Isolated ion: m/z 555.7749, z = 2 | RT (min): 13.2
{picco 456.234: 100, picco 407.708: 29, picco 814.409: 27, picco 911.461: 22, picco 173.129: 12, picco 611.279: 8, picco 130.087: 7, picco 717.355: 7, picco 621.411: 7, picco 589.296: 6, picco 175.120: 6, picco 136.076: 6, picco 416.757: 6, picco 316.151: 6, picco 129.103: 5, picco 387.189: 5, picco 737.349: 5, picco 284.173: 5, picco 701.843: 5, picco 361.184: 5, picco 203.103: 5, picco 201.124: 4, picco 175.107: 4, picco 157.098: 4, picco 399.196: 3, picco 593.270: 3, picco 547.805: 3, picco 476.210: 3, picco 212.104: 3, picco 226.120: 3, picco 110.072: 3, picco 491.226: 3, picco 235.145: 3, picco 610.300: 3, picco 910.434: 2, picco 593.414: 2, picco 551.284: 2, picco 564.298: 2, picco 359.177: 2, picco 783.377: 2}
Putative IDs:
- SLDAIPDN(+0.98)HK [confident]
Elemental formula: C47H75N13O18
Theoretical neutral mass: 1109.5353 Da
Backbone bonds with an ion: 6 of 9
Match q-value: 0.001
Taxon: Mus musculus
Residues the ladder does not order: S1-L2, P6-D7, H9-K10
Ions assigned:
{picco 456.234: 100 (?), picco 407.708: 29 (?), picco 814.409: 27 (?), picco 911.461: 22 (?), picco 173.129: 12 (a2), picco 611.279: 8 (y5), picco 130.087: 7 (y1-NH3), picco 717.355: 7 (?), picco 621.411: 7 (?), picco 589.296: 6 (?), picco 175.120: 6 (?), picco 136.076: 6 (?), picco 416.757: 6 (?), picco 316.151: 6 (b3), picco 129.103: 5 (y1-H2O), picco 387.189: 5 (b4), picco 737.349: 5 (?), picco 284.173: 5 (y2), picco 701.843: 5 (?), picco 361.184: 5 (?), picco 203.103: 5 (?), picco 201.124: 4 (b2), picco 175.107: 4 (?), picco 157.098: 4 (?), picco 399.196: 3 (y3), picco 593.270: 3 (y5-H2O), picco 547.805: 3 (?), picco 476.210: 3 (?), picco 212.104: 3 (?), picco 226.120: 3 (?), picco 110.072: 3 (imm. H), picco 491.226: 3 (?), picco 235.145: 3 (?), picco 610.300: 3 (?), picco 910.434: 2 (y8), picco 593.414: 2 (?), picco 551.284: 2 (?), picco 564.298: 2 (?), picco 359.177: 2 (?), picco 783.377: 2 (?)}

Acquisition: Organism(s): Mus musculus. Sample conditions: strain: C2C12; material: cells; treatment: lactate; dose: 50 mM; extract: anti-lactyl-lysine immunoprecipitation. Proteolytic enzyme: trypsin. Run on Orbitrap Exploris 480, fragmented with HCD.